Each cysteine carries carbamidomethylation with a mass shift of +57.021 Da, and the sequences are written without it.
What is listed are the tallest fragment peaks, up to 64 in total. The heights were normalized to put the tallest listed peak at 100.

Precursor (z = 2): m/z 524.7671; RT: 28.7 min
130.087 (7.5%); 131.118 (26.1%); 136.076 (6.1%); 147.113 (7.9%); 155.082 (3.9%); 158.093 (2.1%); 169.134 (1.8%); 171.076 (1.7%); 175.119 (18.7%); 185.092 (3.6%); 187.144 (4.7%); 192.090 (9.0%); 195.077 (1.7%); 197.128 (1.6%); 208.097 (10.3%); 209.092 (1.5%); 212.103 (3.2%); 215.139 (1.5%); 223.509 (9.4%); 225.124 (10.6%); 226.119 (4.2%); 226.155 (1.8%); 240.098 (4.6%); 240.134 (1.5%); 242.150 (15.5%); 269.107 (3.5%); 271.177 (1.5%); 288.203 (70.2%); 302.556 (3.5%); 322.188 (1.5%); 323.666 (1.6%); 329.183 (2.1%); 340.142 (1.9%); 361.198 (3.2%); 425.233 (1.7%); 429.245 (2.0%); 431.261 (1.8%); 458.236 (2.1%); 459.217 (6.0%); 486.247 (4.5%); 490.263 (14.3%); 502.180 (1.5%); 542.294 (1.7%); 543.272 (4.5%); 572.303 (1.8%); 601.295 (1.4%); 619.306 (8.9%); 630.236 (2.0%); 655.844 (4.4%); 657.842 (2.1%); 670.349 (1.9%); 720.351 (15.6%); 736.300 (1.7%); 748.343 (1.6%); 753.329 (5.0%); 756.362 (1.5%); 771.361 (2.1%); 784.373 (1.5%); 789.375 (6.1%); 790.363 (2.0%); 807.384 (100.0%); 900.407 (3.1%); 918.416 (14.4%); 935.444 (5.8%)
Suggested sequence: LQSTESDLR (near certain)
Modified residues: none
Calculated mass: 1047.5197 Da
Precursor mass error: -0.0 ppm
Share of listed intensity explained: 63%
Bond coverage: 7 of 8
From protein: Laminin-like protein epi-1 (KK1_021686, A0A151TM15)
Protein positions: 285-293
Precursor neutral mass: 1047.520 Da
Interpreted peaks: 158.09 (y1-17); 175.12 (y1); 225.12 (b2-17); 242.15 (b2); 271.18 (y2-17); 288.20 (y2); 329.18 (b3); 459.22 (y8-18(2+)); 490.26 (y4); 601.30 (y5-18); 619.31 (y5); 720.35 (y6); 789.38 (y7-18); 790.36 (y7-17); 807.38 (y7); 918.42 (y8-17); 935.44 (y8)

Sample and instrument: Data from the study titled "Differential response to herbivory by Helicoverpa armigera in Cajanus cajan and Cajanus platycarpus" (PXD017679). The origin of the sample is Cajanus cajan. Experimental condition: material: leaf. Enzyme: trypsin. MS instrument: Q Exactive HF.